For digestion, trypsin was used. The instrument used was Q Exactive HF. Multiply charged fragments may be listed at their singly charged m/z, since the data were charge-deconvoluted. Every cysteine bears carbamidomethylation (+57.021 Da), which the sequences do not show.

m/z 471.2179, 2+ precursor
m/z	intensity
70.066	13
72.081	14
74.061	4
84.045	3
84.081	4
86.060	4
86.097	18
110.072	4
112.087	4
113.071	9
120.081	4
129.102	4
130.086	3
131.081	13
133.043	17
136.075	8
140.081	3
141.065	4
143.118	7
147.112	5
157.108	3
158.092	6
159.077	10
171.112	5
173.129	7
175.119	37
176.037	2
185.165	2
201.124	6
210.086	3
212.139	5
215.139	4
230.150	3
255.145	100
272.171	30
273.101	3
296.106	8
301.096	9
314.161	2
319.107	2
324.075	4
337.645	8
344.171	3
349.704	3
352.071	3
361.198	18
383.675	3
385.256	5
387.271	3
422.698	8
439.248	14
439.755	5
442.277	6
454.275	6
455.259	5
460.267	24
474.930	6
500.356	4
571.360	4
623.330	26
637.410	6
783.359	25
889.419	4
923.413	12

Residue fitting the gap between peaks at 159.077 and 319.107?
They sit 160.030 apart, and that matches cysteine (C) with carbamidomethylation (residue mass 160.031).

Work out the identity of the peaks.
175.119 y1; 361.198 y2; 460.267 y3; 623.330 y4; 783.359 y5; 159.077 b2; 319.107 b3; 157.108 y1-H2O; 158.092 y1-NH3; 344.171 y2-NH3; 141.065 b2-H2O; 301.096 b3-H2O; 131.081 a2; 72.081 immonium V; 74.061 immonium T; 112.087 immonium R-NH3; 133.043 immonium C(cam); 136.075 immonium Y

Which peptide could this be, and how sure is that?
- GTCYVWR (high, 99%)

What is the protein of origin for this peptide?
Target of rapamycin complex subunit LST8-1 (LST8-1, Q9LV27), residues 184 to 190; number of other genes with the same peptide: 4.

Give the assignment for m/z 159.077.
m/z 159.077: b2, the first 2 residues (GT), charge 1+.

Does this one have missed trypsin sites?
Zero missed sites.

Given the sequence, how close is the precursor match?
The theoretical m/z is 471.2185, which gives an error of -1.4 ppm.